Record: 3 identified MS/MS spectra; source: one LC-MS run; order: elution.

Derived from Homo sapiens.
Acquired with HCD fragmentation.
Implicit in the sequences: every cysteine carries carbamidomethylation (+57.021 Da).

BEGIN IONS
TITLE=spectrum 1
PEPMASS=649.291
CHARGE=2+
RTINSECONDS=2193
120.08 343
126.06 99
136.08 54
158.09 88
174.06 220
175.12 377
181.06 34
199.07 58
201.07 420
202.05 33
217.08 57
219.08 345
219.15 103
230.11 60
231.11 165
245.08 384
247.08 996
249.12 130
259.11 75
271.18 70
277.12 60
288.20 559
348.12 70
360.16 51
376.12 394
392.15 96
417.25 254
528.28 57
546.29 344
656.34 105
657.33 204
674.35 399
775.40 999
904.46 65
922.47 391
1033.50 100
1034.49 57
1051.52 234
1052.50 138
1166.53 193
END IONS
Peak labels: immonium F 120.08, y1-NH3 158.09, y1 175.12, int DE-CO 217.08, a2 219.08, int TQ 230.11, int FT-H2O 231.11, int DE 245.08, b2 247.08, int FT 249.12, int EF-H2O 259.11, y2-NH3 271.18, int EF 277.12, y2 288.20, a3 348.12, b3 376.12, int DEF 392.15, y3 417.25, y4-H2O 528.28, y4 546.29, y5-H2O 656.34, y5-NH3 657.33, y5 674.35, y6 775.40, y7-H2O 904.46, y7 922.47, y8-H2O 1033.50, y8-NH3 1034.49, y8 1051.52, y9 1166.53
Proposed peptide: MDEFTQEELR
Match probability: 0.99

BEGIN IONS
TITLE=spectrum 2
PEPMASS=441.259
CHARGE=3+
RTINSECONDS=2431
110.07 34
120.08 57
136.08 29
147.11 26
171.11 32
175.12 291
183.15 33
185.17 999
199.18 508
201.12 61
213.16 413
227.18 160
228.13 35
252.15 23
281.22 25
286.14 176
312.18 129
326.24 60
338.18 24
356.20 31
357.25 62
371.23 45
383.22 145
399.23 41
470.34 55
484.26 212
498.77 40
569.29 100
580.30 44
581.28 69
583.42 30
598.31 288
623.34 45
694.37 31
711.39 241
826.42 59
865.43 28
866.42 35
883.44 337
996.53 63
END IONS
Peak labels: immonium H 110.07, int LG 171.11, y1 175.12, a2 185.17, int II-CO 199.18, b2 213.16, int II 227.18, int LN 228.13, int LGD 286.14, y2 312.18, b3 326.24, y6++ 356.20, y3 383.22, int ILGD 399.23, y4 484.26, y9++ 498.77, y5-H2O 580.30, y5-NH3 581.28, y5 598.31, y6-NH3 694.37, y6 711.39, y7 826.42, y8-H2O 865.43, y8-NH3 866.42, y8 883.44, y9 996.53
Proposed peptide: VIILGDLNTAHR
Match probability: 0.99

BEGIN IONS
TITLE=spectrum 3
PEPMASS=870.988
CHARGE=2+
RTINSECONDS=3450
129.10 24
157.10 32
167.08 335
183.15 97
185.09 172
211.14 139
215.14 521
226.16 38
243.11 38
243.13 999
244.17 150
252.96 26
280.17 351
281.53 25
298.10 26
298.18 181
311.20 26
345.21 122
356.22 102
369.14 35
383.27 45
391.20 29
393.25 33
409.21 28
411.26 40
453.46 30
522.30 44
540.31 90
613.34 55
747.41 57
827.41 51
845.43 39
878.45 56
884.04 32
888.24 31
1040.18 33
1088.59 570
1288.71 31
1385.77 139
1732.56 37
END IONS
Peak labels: y1-H2O 129.10, int PS-CO 157.10, int PS-H2O 167.08, int LP-CO 183.15, int PS 185.09, int LP 211.14, a2 215.14, y2-H2O 226.16, b2 243.13, y2 244.17, int LPS-H2O 280.17, int LPS 298.18, y3 345.21, b3 356.22, int LPSL 411.26, b5-H2O 522.30, b5 540.31, int PLMSAL 613.34, y7 747.41, y8 878.45, y10 1088.59, y12 1288.71, y13 1385.77
Proposed peptide: IELPSLPLMSALMTPK
Match probability: 0.99